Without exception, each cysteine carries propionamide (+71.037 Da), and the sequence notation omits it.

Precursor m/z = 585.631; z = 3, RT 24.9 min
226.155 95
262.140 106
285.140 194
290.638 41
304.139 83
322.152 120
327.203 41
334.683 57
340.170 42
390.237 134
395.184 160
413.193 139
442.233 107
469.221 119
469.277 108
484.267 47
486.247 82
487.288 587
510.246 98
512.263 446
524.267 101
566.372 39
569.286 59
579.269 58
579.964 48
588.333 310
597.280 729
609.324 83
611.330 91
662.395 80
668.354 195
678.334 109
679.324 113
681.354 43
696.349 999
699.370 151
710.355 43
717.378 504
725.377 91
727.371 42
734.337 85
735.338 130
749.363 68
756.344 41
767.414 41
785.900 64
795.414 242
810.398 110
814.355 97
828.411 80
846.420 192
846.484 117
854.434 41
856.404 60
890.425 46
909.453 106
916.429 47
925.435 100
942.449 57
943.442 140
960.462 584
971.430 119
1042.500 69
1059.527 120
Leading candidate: SPHFQVVNEETPKDK
Confidence in the match: confident
Alternative assignments: nothing close
Modified residues: none
Elemental formula: C77H119N21O26
Monoisotopic mass: 1753.8635 Da
Explained intensity: 76%
Bonds covered: 12 of 14
Protein match: Rab GTPase-activating protein 1 (RABGAP1, Q9Y3P9)
Protein positions: 389-403
Protein's organism: Homo sapiens
Neutral mass: 1753.871 Da
Annotated peaks: y2 = 262.140; y3 = 390.237; y4 = 487.288; y5 = 588.333; y6 = 717.378; y7 = 846.420; y8 = 960.462; y9 = 1059.527; y13^2 = 785.900; y13^3 = 524.267; b3 = 322.152; b4 = 469.221; b5 = 597.280; b6 = 696.349; b7 = 795.414; b8 = 909.453; y4-H2O = 469.277; y6-H2O = 699.370; y7-H2O = 828.411; y8-H2O = 942.449; y8-NH3 = 943.442; y9-NH3 = 1042.500; b3-H2O = 304.139; b5-H2O = 579.269; b6-H2O = 678.334; b6-NH3 = 679.324; a5 = 569.286; a6 = 668.354; int PK = 226.155; int QVV = 327.203; int HFQ = 413.193; int VVNE = 442.233; int PHFQ = 510.246; int HFQV = 512.263

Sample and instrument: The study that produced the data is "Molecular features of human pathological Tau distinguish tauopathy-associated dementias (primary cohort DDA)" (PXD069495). The specimen is from Homo sapiens. Recorded for this sample: material: cerebral cortex; clinical group: chronic traumatic encephalopathy; extract: sarkosyl-insoluble fraction. The enzyme used for digestion was trypsin. The measurements were made on timsTOF Pro.